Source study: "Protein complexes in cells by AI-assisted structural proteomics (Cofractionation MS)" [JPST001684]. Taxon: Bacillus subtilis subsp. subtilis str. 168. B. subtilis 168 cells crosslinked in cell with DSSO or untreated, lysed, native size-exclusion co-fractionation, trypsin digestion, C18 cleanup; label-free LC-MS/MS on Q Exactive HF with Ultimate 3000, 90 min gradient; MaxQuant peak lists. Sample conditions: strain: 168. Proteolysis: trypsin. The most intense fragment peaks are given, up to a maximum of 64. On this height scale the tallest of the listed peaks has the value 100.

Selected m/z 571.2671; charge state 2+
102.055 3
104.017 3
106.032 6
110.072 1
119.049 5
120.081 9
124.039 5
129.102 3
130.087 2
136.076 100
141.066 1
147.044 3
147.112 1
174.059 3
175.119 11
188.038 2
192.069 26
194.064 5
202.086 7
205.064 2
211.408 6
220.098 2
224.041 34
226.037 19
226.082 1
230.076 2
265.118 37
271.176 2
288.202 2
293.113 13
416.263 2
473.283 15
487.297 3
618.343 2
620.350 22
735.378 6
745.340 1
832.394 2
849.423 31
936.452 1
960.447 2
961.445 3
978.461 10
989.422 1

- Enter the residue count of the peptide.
  9 residues.

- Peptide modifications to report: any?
  No, none to report.

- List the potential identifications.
  YENDFGQIR (99%)

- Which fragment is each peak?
  175.12  y1 +R
288.20  y2 +I
416.26  y3 +Q
473.28  y4 +G
620.35  y5 +F
735.38  y6 +D
849.42  y7 +N
978.46  y8 +E
293.11  b2 +YE
271.18  y2-NH3
832.39  y7-NH3
960.45  y8-H2O
961.45  y8-NH3
265.12  a2
230.08  internal ND
102.06  imm. E
120.08  imm. F
136.08  imm. Y

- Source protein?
  UvrABC system protein A (uvrA, O34863), residues 360 to 368.

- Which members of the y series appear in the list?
  y1, y2, y3, y4, y5, y6, y7 and y8.

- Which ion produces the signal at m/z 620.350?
  At m/z 620.350: y5, corresponding to the last 5 residues (FGQIR), charge 1+.